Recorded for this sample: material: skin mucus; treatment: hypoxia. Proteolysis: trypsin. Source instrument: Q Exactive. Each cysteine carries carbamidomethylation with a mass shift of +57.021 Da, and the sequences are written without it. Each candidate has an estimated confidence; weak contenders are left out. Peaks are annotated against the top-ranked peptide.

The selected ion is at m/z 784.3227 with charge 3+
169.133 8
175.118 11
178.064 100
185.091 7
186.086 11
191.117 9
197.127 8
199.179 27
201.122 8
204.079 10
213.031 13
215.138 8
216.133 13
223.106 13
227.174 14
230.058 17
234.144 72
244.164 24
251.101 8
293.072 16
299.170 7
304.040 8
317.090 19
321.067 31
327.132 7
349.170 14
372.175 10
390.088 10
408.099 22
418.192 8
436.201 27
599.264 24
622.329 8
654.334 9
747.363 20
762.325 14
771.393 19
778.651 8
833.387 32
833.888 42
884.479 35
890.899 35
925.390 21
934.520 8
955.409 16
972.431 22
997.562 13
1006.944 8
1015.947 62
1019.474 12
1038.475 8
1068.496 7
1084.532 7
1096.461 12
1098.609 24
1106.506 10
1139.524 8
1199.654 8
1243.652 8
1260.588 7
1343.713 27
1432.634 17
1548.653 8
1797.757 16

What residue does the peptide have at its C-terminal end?
K (lysine).

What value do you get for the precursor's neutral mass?
Taking the proton mass 1.00728 off the m/z and then multiplying by 3 gives 2349.946 Da.

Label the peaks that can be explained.
internal II-CO = 199.179, y2-H2O = 216.133, internal SY-CO = 223.106, internal II = 227.174, y2 = 234.144, internal SY = 251.101, a2 = 293.072, b2 = 321.067, internal YY = 327.132, y3 = 349.170, b3-H2O = 390.088, b3 = 408.099, y4-H2O = 418.192, y4 = 436.201, y5 = 599.264, y10^2 = 654.334, y12^2 = 747.363, y6 = 762.325, p-NH3^3 = 778.651, y14^2 = 833.387, y14^2+i = 833.888, y15^2 = 890.899, y7 = 925.390, y16^2 = 972.431, y17-H2O^2 = 1006.944, y17^2 = 1015.947, y8 = 1038.475

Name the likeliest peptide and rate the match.
1. CCSYDGDADRIIYYYSDSK (confidence 99%)

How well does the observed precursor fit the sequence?
Compared with the calculated m/z (784.3245), the error amounts to -2.4 ppm.

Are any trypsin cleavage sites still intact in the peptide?
Yes: after R10 (1 in all).

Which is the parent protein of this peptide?
Phosphoacetylglucosamine mutase (PGM3, A0A671WXV4), residues 278 to 296.

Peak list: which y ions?
y2, y3, y4, y5, y6, y7, y8, y10, y12, y14, y15, y16 and y17.